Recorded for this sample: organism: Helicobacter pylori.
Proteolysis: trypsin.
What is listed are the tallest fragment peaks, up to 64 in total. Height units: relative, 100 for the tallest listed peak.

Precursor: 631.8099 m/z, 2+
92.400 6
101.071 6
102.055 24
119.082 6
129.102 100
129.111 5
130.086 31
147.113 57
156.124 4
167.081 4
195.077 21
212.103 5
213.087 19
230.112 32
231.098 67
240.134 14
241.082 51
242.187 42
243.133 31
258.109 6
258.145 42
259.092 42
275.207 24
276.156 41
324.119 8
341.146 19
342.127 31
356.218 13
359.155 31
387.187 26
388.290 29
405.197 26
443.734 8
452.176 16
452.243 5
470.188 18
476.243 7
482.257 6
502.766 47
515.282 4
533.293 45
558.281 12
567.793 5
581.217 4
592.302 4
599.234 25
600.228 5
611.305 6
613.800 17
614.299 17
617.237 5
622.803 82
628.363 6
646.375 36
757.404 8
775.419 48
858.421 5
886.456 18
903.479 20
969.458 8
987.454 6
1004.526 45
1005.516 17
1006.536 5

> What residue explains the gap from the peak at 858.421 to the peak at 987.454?
A residue mass of 129.043, that of glutamate (E), matches the observed gap of 129.033.

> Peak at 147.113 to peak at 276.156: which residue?
The distance between the peaks is 129.043, which fits the residue mass of glutamate (E), 129.043.

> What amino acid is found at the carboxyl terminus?
Residue: lysine (K).

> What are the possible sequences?
EETQEIKEEK [firm, 99%]

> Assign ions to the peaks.
129.102 = y1-H2O, 622.803 = p-H2O++, 231.098 = a2, 147.113 = y1, 241.082 = b2-H2O, 775.419 = y6, 502.766 = y8++, 1004.526 = y8, 533.293 = y4, 258.145 = y2-H2O, 242.187 = IK internal, 259.092 = b2, 276.156 = y2, 646.375 = y5, 230.112 = TQ internal, 130.086 = y1-NH3, 243.133 = EI internal, 359.155 = ETQ internal, 342.127 = b3-H2O, 387.187 = y3-H2O, 405.197 = y3, 599.234 = b5-H2O, 102.055 = a1, 903.479 = y7, 341.146 = ETQ-H2O internal, 470.188 = b4-H2O, 886.456 = y7-NH3, 558.281 = y9-H2O++, 443.734 = y7-NH3++, 757.404 = y6-H2O, 969.458 = b8-H2O, 101.071 = immonium Q, 628.363 = y5-H2O, 987.454 = b8, 258.109 = QE internal, 858.421 = b7, 212.103 = TQ-H2O internal, 617.237 = b5, 452.243 = y7++, 515.282 = y4-H2O

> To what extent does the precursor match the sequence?
The deviation from the calculated m/z of 631.8092 is +1.2 ppm.